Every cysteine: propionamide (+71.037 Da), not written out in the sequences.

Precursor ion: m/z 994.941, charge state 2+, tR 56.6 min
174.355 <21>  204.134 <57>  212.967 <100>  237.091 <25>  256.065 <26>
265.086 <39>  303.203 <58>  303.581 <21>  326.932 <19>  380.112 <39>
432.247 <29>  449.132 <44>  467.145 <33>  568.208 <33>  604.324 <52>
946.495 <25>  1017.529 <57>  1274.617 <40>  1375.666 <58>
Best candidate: M(+31.99)TDSFTEQADQVTAEVGK
Estimated confidence: 0.90
PTMs: dioxidation on M1
Calculated mass: 1987.8681 Da
Bonds covered: 11 of 17
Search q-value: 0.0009
Protein's organism: Bos taurus
Neutral mass: 1987.867 Da
Order taken from the database: M1-T2, E7-Q8, D10-V12, T13-A14, G17-K18
Fragment ions: 1375.666: y13, 303.203: y3, 204.134: y2, 1017.529: y10, 604.324: y6, 449.132: b4-H2O, 1274.617: y12, 380.112: b3, 265.086: b2, 467.145: b4, 432.247: y4, 946.495: y9, 237.091: a2

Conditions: Sample origin: Bos taurus. Conditions of this sample: strain: German Holstein; material: kidney cortex and medulla; medium: total mixed ration, 15% crude protein. Protein cleavage by trypsin. Instrument | Q Exactive HF.